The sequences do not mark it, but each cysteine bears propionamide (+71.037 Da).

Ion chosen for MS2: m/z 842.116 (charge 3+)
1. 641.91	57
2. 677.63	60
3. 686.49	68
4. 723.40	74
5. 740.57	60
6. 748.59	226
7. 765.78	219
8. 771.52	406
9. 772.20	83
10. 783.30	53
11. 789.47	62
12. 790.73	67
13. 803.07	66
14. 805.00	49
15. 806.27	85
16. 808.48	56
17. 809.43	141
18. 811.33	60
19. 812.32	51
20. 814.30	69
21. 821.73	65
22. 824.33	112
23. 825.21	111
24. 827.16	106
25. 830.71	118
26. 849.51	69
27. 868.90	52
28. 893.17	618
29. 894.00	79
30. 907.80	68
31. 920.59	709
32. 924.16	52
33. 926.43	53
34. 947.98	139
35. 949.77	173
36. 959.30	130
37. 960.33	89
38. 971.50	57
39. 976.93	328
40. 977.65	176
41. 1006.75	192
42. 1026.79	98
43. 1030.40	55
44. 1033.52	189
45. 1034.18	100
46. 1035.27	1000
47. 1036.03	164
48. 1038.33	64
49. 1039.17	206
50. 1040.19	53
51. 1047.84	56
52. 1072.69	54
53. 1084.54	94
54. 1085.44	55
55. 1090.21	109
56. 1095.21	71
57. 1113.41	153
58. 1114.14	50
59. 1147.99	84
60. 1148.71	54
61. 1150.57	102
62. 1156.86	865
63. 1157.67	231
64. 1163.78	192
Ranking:
* VLSGVGNLSSDGRPILGLDAEDLAR: 99%
Chemical formula: C107H182N32O38; Explained intensity: 47%; Bond coverage: 14 of 24; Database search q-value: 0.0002; Precursor neutral mass: 2523.326 Da; Order not shown by the fragments: V1-L2, G12-R13, P14-I15, G17-L18, D19-R25
Peak identities: 641.91: y12++; 740.57: b8; 748.59: y14++; 771.52: y23+++; 789.47: y7; 806.27: y15++; 809.43: b9-H2O or y24+++; 849.51: y16++; 893.17: y17++; 949.77: y18++; 959.30: y9; 960.33: y9 M+1; 1006.75: y19++; 1035.27: y20++; 1072.69: y10; 1084.54: y21++; 1113.41: y22++; 1156.86: y23++

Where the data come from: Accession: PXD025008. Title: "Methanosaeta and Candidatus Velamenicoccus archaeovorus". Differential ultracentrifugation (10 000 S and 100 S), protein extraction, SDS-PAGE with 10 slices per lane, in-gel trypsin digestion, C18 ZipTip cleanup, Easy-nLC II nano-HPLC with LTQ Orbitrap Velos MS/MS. Digestion protease: trypsin. Mass spectrometer: LTQ Orbitrap Velos. Fragmentation method: CID. The fragment scans are low resolution (about ±0.5 m/z).